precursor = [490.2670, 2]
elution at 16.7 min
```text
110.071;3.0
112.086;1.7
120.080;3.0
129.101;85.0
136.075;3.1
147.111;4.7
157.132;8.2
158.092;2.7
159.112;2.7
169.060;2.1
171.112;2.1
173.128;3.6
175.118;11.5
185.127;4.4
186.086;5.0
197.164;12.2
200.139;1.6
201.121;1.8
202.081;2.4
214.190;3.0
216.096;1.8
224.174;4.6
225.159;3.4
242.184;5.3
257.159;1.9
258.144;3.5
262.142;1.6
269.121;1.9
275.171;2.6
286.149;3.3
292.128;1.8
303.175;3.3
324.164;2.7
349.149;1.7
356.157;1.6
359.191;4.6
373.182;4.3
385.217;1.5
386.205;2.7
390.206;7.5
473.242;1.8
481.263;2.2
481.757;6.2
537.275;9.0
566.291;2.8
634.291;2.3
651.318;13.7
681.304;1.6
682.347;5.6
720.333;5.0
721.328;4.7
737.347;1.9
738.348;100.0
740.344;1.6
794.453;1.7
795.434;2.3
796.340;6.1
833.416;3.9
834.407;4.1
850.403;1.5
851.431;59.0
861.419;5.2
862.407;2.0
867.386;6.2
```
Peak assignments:
| m/z | ion |
|---|---|
| 175.118 | y1 +R |
| 303.175 | y2 +Q |
| 390.206 | y3 +S |
| 537.275 | y4 +F |
| 651.318 | y5 +N |
| 738.348 | y6 +S |
| 851.431 | y7 +L |
| 242.184 | b2 +KL |
| 158.092 | y1-NH3 |
| 286.149 | y2-NH3 |
| 373.182 | y3-NH3 |
| 634.291 | y5-NH3 |
| 720.333 | y6-H2O |
| 721.328 | y6-NH3 |
| 833.416 | y7-H2O |
| 834.407 | y7-NH3 |
| 224.174 | b2-H2O |
| 225.159 | b2-NH3 |
| 214.190 | a2 |
| 481.263 | prec-H2O(2+) |
| 481.757 | prec-NH3(2+) |
| 173.128 | int. LS-CO |
| 201.121 | int. LS |
| 202.081 | int. SN |
| 216.096 | int. SQ |
| 349.149 | int. SNF |
| 112.086 | imm. R-NH3 |
| 120.080 | imm. F |
Interpretation: KLSNFSQR
Assignment confidence: confident
Mods: none
Chemical formula: C42H70N14O13
Bonds covered: 7 of 7
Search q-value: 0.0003
Order not fixed by the main ion series: none

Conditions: The proteins underwent trypsin digestion. Run on Orbitrap Exploris 480, fragmented with HCD.